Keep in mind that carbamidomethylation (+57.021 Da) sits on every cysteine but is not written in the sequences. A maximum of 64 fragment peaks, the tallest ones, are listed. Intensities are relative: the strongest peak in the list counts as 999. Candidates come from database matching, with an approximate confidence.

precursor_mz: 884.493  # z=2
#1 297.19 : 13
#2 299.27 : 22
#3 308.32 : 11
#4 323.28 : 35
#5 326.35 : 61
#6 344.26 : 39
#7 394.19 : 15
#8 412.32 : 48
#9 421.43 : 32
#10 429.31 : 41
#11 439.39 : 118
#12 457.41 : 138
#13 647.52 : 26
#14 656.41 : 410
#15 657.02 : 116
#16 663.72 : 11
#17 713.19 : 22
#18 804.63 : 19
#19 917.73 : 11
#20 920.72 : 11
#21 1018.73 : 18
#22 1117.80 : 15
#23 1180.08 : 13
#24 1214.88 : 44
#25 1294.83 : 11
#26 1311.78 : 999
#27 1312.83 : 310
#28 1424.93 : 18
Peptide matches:
#1 GGSAAIPPVTLTESLLNK (confidence 90%)
PTMs: none | Molecular formula: C78H134N20O26 | Calculated mass: 1766.9778 Da | From protein: Period circadian protein (per-RA, G7H808)
Explained peaks:
#1 297.19 : 13 ?
#2 299.27 : 22 ?
#3 308.32 : 11 ?
#4 323.28 : 35 ?
#5 326.35 : 61 b5-H2O
#6 344.26 : 39 b5
#7 394.19 : 15 ?
#8 412.32 : 48 ?
#9 421.43 : 32 ?
#10 429.31 : 41 a6
#11 439.39 : 118 b6-H2O
#12 457.41 : 138 b6
#13 647.52 : 26 y12-H2O++
#14 656.41 : 410 y12++
#15 657.02 : 116 ?
#16 663.72 : 11 ?
#17 713.19 : 22 y13++
#18 804.63 : 19 y7
#19 917.73 : 11 y8
#20 920.72 : 11 ?
#21 1018.73 : 18 y9
#22 1117.80 : 15 y10
#23 1180.08 : 13 ?
#24 1214.88 : 44 y11
#25 1294.83 : 11 y12-NH3
#26 1311.78 : 999 y12
#27 1312.83 : 310 y12 isotope
#28 1424.93 : 18 ?

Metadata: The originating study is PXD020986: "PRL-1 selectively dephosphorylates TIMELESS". The biological material was derived from Drosophila melanogaster. Sample details: strain: S2; material: cells, immunoprecipitated gel band. The proteins underwent trypsin digestion. These are CID spectra acquired on LTQ Orbitrap Elite. Fragments were measured at unit resolution, so match them within 0.5 m/z.